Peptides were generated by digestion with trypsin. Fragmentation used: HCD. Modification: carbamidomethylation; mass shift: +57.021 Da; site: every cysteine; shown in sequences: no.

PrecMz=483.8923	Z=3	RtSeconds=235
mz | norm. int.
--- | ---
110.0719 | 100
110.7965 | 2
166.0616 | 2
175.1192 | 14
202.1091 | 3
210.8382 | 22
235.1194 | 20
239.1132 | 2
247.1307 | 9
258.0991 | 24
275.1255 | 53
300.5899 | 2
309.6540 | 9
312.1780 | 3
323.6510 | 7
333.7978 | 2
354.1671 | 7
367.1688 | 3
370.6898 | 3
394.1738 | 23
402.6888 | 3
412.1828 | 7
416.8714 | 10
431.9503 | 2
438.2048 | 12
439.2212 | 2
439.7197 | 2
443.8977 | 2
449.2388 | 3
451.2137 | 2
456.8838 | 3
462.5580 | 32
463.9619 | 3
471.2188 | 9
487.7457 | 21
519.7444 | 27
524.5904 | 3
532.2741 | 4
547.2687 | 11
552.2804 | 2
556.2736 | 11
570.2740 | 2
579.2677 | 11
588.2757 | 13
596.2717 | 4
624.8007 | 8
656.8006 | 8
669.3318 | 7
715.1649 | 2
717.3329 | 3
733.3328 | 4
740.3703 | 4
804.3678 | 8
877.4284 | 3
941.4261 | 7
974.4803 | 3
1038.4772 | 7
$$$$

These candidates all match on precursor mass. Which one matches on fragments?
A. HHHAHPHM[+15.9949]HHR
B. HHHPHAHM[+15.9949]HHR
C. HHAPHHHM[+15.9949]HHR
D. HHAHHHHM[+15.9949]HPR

It is B, HHHPHAHM[+15.9949]HHR. b and y ions matched in the spectrum: 13 for A, 18 for B, 10 for C and 5 for D.

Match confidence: confident, 99%
Interpreted peaks:
  110.0719 Imm-H
  275.1255 b2
  462.5580 precursor-CH4SO^3
  519.7444 y8^2
  394.1738 b3-H2O
  487.7457 y8-CH4SO^2
  235.1194 internal-HP
  175.1192 y1
  588.2757 y9^2
  438.2048 y10^3
  556.2736 y9-CH4SO^2
  471.2188 y7^2
  247.1307 a2
  656.8006 y10^2
  804.3678 y6
  624.8007 y10-CH4SO^2
  1038.4772 y8
  412.1828 b3
  941.4261 y7
  323.6510 b5^2
  669.3318 y5-CH4SO
  733.3328 y5
  596.2717 y4
  740.3703 y6-CH4SO
  532.2741 y4-CH4SO
  449.2388 y3
  402.6888 y6^2
  974.4803 y8-CH4SO
  367.1688 y5^2
  877.4284 y7-CH4SO
  717.3329 b6
  312.1780 y2
  370.6898 y6-CH4SO^2
  439.2212 y7-CH4SO^2